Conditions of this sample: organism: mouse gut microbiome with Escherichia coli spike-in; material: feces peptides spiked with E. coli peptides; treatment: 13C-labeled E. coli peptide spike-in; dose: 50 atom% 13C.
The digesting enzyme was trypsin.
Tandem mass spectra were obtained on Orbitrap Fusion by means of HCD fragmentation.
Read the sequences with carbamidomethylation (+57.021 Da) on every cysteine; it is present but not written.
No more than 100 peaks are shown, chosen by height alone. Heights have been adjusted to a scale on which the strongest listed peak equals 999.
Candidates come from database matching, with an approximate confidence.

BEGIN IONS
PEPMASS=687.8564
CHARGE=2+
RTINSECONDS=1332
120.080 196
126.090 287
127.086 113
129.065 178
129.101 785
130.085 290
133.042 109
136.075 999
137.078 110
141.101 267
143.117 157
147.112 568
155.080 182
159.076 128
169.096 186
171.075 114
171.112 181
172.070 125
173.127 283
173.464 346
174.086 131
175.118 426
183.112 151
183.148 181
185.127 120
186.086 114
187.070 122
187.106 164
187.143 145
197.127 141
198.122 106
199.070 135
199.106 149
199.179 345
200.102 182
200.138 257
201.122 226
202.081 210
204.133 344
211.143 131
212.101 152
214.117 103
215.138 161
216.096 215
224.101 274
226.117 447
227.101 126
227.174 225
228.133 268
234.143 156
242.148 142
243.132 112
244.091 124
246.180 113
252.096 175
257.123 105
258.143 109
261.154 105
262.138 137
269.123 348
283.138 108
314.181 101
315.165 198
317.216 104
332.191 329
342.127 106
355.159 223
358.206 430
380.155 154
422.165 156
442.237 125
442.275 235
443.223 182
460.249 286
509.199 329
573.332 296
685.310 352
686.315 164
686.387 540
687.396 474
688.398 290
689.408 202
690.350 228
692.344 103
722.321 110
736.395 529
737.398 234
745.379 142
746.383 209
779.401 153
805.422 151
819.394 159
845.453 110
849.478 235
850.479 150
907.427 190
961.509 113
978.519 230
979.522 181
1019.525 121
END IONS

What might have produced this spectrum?
NGPQEIYIQQGK
Match confidence: confident, 99%
Could also be: n/a

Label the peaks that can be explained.
y1 +K = 147.112, y2 +G = 204.133, y3 +Q = 332.191, y4 +Q = 460.249, y5 +I = 573.332, y6 +Y = 736.395, y7 +I = 849.478, y8 +E = 978.519, b2 +NG = 172.070, b3 +P = 269.123, y1-H2O = 129.101, y1-NH3 = 130.085, y2-NH3 = 187.106, y3-H2O = 314.181, y3-NH3 = 315.165, y4-H2O = 442.237, y4-NH3 = 443.223, b3-NH3 = 252.096, b4-NH3 = 380.155, b5-NH3 = 509.199, int(GPQ) = 283.138, int(PQE) = 355.159, immonium Y = 136.075, immonium Y M+1 = 137.078, y6 M+1 = 737.398, y7 M+1 = 850.479, y8 M+1 = 979.522